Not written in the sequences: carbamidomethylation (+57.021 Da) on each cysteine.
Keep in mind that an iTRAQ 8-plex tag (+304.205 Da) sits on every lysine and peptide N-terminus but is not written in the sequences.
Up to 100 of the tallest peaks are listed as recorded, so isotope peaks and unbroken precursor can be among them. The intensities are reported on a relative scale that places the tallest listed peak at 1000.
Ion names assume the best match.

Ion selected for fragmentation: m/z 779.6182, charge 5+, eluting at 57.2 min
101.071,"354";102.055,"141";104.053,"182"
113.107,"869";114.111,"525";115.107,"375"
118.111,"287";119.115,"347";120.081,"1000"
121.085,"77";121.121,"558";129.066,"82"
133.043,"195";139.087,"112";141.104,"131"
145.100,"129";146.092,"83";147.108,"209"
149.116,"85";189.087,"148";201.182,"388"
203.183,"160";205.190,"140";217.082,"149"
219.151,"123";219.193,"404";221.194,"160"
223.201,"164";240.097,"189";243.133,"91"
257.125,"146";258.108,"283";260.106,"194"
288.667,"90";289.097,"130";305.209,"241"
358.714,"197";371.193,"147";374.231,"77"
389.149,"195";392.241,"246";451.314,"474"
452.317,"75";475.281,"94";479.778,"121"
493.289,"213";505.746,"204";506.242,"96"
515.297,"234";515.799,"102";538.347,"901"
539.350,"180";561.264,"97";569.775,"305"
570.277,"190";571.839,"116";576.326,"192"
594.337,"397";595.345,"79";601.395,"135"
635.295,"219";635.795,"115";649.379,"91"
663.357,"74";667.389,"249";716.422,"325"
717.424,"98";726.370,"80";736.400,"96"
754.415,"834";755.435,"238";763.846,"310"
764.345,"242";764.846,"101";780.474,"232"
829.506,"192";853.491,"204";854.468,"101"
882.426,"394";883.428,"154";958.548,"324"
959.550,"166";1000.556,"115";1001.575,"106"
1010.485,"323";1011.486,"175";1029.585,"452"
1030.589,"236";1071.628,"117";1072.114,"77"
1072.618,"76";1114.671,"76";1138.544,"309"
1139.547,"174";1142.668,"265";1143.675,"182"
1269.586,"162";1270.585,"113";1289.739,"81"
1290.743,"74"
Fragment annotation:
m/z 101.071: Q immonium
m/z 102.055: E immonium
m/z 104.053: M immonium
m/z 113.107: tag reporter
m/z 114.111: tag reporter
m/z 115.107: tag reporter
m/z 118.111: tag reporter
m/z 119.115: tag reporter
m/z 121.121: tag reporter
m/z 133.043: C(cam) immonium
m/z 305.209: cleaved tag
m/z 371.193: internal QEL
m/z 389.149: internal MQE
m/z 392.241: b1
m/z 451.314: y1
m/z 452.317: y1 13C
m/z 475.281: b2-H2O
m/z 493.289: b2
m/z 538.347: y2
m/z 539.350: y2 13C
m/z 576.326: b3-H2O
m/z 594.337: b3
m/z 595.345: b3 13C
m/z 601.395: internal PAK
m/z 649.379: y3-H2O
m/z 667.389: y3
m/z 716.422: internal PAKD
m/z 717.424: internal PAKD 13C
m/z 736.400: y4-H2O
m/z 754.415: y4
m/z 829.506: internal PAKDI
m/z 853.491: y5
m/z 882.426: b5
m/z 883.428: b5 13C
m/z 958.548: internal PAKDIE
m/z 959.550: internal PAKDIE 13C
m/z 1000.556: y6
m/z 1010.485: b6
m/z 1011.486: b6 13C
m/z 1071.628: y14²⁺
m/z 1138.544: b7
m/z 1139.547: b7 13C
m/z 1269.586: b8
m/z 1270.585: b8 13C
Call: STTCQQQMQELLPAKDIEALFVSESK
Posterior probability: 99%
Elemental formula: C148[13C]21H281N42[15N]3O54S2; Calculated monoisotopic mass: 3893.0683 Da; Mass error: -3.5 ppm; Matched intensity: 55%

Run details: The biological material was derived from Capra hircus. The sample: strain: Anhui white goat; material: ovary; itraq mix: prepubertal and pubertal ovaries. Digestion protease: trypsin. Tandem mass spectra were obtained on Q Exactive HF.